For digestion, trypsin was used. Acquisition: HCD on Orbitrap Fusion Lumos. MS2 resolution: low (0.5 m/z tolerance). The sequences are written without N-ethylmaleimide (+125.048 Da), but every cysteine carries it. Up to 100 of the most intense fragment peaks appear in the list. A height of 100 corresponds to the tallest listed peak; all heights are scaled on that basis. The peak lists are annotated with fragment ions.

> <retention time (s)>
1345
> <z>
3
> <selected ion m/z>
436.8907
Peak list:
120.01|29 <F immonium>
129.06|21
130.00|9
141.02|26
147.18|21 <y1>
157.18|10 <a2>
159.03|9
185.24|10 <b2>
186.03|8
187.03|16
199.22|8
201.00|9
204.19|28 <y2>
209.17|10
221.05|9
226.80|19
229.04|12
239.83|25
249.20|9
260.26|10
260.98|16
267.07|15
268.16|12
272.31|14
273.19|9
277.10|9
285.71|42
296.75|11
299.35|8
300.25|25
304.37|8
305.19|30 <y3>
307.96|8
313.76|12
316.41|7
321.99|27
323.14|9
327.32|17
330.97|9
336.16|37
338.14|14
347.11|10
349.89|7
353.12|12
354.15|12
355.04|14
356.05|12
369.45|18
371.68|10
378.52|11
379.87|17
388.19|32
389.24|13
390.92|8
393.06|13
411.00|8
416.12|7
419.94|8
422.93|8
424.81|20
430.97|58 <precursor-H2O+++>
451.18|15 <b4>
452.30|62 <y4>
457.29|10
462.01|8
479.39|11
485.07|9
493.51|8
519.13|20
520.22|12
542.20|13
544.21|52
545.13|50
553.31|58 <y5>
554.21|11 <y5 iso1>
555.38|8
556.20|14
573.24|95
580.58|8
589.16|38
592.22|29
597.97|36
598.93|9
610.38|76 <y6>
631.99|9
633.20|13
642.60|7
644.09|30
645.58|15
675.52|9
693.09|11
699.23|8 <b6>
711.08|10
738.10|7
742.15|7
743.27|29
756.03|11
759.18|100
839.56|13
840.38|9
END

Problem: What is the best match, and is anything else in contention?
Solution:
  LAHEFTGTFTGK 0.99

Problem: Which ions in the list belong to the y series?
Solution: y1, y2, y3, y4, y5 and y6.